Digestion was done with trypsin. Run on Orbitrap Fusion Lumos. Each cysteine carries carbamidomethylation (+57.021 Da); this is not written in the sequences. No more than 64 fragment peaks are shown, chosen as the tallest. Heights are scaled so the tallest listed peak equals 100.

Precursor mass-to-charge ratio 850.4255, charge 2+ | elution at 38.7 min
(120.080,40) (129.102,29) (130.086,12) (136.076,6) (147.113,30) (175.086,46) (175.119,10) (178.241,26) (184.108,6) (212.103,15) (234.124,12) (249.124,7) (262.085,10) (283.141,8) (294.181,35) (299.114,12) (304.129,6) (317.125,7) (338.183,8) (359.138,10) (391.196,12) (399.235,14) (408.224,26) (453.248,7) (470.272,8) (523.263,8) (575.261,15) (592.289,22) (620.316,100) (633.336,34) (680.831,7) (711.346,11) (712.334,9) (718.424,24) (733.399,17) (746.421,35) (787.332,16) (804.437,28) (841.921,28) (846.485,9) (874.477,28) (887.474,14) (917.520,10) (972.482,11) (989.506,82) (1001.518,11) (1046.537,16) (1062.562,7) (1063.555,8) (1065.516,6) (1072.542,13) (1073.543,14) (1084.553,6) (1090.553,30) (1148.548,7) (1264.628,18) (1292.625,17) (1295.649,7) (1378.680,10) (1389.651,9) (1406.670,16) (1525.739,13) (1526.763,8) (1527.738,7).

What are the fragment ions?
120.080 imm F, 129.102 y1-H2O, 130.086 y1-NH3, 136.076 imm Y, 147.113 y1, 294.181 y2, 304.129 internal-TW[+15.9949], 317.125 internal-W[+15.9949]N, 391.196 y3-NH3, 399.235 b3, 408.224 y3, 453.248 b4-NH3, 470.272 b4, 592.289 y4-H2O, 633.336 b5, 711.346 y5, 718.424 a6, 746.421 b6, 841.921 prec-NH3(2+), 846.485 a7, 874.477 b7, 972.482 b8-NH3, 989.506 b8, 1062.562 a9, 1072.542 b9-H2O, 1073.543 b9-H2O iso1, 1090.553 b9, 1264.628 a10, 1292.625 b10, 1378.680 a11, 1389.651 b11-NH3, 1406.670 b11, 1525.739 y12-H2O

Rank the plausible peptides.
{"RIEAYLQDTW[+15.9949]NFK": 0.90}